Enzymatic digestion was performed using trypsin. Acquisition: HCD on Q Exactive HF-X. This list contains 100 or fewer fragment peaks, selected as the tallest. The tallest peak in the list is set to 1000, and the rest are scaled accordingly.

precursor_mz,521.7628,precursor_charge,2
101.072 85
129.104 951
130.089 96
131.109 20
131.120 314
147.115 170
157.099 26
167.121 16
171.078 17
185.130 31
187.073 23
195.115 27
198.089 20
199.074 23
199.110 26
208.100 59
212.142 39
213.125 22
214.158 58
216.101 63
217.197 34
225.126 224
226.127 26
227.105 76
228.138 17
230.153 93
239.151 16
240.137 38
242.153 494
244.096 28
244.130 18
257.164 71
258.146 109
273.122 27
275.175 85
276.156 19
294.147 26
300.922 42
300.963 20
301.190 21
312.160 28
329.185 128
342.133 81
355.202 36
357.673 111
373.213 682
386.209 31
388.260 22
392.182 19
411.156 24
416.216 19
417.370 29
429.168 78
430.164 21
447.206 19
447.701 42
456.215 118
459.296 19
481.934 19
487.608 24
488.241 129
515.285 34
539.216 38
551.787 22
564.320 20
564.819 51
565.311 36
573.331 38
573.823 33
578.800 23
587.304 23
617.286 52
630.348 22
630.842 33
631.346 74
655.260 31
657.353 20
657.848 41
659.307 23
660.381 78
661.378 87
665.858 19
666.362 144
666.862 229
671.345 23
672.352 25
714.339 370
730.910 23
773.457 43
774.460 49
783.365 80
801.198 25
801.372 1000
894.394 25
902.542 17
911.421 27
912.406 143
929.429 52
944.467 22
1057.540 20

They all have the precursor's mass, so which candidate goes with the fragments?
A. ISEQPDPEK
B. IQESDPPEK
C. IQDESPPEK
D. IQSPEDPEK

D fits best.

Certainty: firm, 99%
Peak assignments: 101.07 [imm. Q]; 129.10 [y1-H2O]; 130.09 [y1-NH3]; 147.12 [y1]; 198.09 [QS-H2O internal]; 199.11 [PE-CO internal]; 214.16 [a2]; 216.10 [QS internal]; 225.13 [b2-NH3]; 226.13 [b2-NH3 13C]; 227.11 [PE internal]; 242.15 [b2]; 258.15 [y2-H2O]; 276.16 [y2]; 301.19 [a3]; 312.16 [b3-NH3]; 329.19 [b3]; 342.13 [PED internal]; 355.20 [y3-H2O]; 357.67 [y6++]; 373.21 [y3]; 392.18 [y7-H2O++]; 429.17 [SPED internal]; 456.22 [y8-H2O++]; 488.24 [y4]; 617.29 [y5]; 714.34 [y6]; 783.37 [y7-H2O]; 801.37 [y7]; 911.42 [y8-H2O]; 912.41 [y8-NH3]; 929.43 [y8]
Apparently also in the isolation window: TKADQDKLSNAIQK, charge 3, m/z 520.62; its peaks: 230.15 [b2]; 275.18 [y2]; 388.26 [y3]; 416.22 [b4]; 459.30 [y4]; 659.31 [b6]; 773.46 [y7]